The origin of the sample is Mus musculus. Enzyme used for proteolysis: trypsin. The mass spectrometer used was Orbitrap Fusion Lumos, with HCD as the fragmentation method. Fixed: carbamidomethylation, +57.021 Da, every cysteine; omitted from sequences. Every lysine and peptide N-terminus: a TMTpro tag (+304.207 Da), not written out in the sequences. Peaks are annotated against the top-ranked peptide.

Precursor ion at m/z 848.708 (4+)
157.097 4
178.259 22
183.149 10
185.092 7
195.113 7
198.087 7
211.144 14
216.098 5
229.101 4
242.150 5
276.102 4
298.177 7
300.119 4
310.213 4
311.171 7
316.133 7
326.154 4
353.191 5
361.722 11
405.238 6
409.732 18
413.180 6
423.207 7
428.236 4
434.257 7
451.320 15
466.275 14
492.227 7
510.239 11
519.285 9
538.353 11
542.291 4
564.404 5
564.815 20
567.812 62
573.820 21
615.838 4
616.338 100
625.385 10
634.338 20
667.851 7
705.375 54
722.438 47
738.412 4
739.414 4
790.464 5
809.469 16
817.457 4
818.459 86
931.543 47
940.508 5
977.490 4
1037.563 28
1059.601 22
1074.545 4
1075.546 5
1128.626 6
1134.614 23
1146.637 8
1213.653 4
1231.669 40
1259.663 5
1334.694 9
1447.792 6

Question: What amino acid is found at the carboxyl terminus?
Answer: K, that is, lysine.

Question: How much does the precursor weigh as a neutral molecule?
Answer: Evaluating 4 × (m/z − 1.00728) gives 3390.803 Da.

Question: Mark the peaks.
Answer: 451.320: y1, 538.353: y2, 625.385: y3, 722.438: y4, 361.722: y4²⁺, 809.469: y5, 405.238: y5²⁺, 940.508: y6, 1037.563: y7, 519.285: y7²⁺, 1134.614: y8, 567.812: y8²⁺, 1231.669: y9, 616.338: y9²⁺, 434.257: b1, 634.338: b3, 705.375: b4, 818.459: b5, 931.543: b6, 1059.601: b7, 1146.637: b8, 1334.694: b10, 1447.792: b11, 1213.653: y9-H2O, 1128.626: b8-H2O, 1259.663: b9-H2O, 790.464: a5, 157.097: internal-SP-CO, 183.149: internal-PI-CO, 185.092: internal-SP, 195.113: internal-PP, 198.087: internal-QS-H2O, 211.144: internal-PI, 216.098: internal-QS, 229.101: internal-PM, 242.150: internal-LQ, 276.102: internal-SMG, 298.177: internal-SPI, 300.119: internal-DSP, 310.213: internal-PIV, 316.133: internal-PMS, 326.154: internal-PPM, 423.207: internal-PPPM, 510.239: internal-PPPMS

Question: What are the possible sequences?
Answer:
  EAEALLQSMGLTTDSPIVPPPMSPSSK: 99%

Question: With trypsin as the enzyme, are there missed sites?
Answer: Count: 0.